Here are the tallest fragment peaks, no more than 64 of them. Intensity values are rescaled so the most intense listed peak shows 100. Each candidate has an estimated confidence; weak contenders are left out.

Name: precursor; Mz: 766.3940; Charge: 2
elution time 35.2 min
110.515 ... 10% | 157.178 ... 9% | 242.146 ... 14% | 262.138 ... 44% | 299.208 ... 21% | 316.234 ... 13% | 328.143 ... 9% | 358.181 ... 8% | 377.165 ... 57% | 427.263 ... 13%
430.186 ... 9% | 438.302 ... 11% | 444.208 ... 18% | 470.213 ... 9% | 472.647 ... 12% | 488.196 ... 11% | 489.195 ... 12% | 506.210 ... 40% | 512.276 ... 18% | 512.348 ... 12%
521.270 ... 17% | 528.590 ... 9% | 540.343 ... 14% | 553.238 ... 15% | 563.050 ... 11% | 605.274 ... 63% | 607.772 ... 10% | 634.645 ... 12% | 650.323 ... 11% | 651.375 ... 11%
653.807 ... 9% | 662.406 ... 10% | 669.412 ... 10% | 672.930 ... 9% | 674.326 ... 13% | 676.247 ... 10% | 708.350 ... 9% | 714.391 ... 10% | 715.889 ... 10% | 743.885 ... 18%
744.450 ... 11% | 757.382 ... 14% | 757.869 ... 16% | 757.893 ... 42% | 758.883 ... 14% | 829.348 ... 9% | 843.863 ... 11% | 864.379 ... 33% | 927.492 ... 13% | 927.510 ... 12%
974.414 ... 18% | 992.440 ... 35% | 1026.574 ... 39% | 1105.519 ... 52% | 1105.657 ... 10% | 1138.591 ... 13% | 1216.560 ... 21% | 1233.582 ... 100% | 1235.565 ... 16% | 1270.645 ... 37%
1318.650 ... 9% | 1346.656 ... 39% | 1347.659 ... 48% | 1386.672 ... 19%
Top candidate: [+57.0215]-KLQIQC[+57.0215]VVEDDK
Confidence in the match: likely, 75%
Alternatives: K[+57.0215]LQIQC[+57.0215]VVEDDK (long shot, 10%)
These differ only in where the modification sits.
Measured neutral mass: 1530.773 Da
Peak annotations (top candidate): 262.138 y2 | 299.208 b2 | 377.165 y3 | 427.263 b3 | 488.196 y4-H2O | 506.210 y4 | 540.343 b4 | 605.274 y5 | 651.375 b5-NH3 | 757.382 precursor-H2O^2 | 757.869 precursor-NH3^2 | 864.379 y7 | 927.510 b7 | 974.414 y8-H2O | 992.440 y8 | 1026.574 b8 | 1105.519 y9 | 1138.591 b9-NH3 | 1216.560 y10-NH3 | 1233.582 y10 | 1270.645 b10 | 1346.656 y11 | 1347.659 y11+i

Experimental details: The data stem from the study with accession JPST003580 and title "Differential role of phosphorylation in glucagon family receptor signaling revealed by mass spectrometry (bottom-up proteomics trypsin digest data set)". Organism(s): Homo sapiens. Sample details: strain: FreeStyle 293-F; material: cells; treatment: vehicle (DMSO); time: 10 min. enzyme=trypsin.